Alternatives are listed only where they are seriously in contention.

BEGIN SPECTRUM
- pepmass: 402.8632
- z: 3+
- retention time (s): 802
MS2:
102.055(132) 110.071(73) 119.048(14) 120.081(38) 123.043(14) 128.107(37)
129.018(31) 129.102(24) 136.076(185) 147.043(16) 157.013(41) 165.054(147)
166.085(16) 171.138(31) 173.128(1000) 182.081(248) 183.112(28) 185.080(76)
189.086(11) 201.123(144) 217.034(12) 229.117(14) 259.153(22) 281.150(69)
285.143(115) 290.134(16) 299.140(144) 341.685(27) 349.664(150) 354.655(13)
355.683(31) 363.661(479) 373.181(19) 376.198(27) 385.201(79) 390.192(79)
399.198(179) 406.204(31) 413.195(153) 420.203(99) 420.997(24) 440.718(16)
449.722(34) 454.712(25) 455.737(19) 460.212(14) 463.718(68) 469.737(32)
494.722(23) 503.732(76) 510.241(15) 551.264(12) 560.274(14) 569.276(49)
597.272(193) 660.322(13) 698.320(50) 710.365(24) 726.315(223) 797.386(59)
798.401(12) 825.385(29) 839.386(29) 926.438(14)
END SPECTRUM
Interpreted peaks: 182.081 y1 +Y; 281.150 y2 +V; 460.212 y7++; 503.732 y8++ +S; 560.274 y9++ +L; 201.123 b2 +SL; 660.322 b6; 797.386 b7 +H; 399.198 b7++; 926.438 b8 +E; 463.718 b8++; 494.722 y8-H2O++; 551.264 y9-H2O++; 183.112 b2-H2O; 390.192 b7-H2O++; 454.712 b8-H2O++; 173.128 a2; 229.117 internal EV; 373.181 internal SER; 510.241 internal ERSH; 102.055 imm E; 110.071 imm H; 136.076 imm Y
Peptide call: SLSERSHEVY [0.99]
Modifications: none; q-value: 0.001; Observed mass: 1205.568 Da; Cleavage: one end was not made by the enzyme; Residues whose order the peaks leave open: E4-S6

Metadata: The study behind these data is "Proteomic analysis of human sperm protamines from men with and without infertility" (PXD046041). The sample under study is from Homo sapiens. The digesting enzyme was chymotrypsin. The mass spectrometer was Orbitrap Fusion Lumos.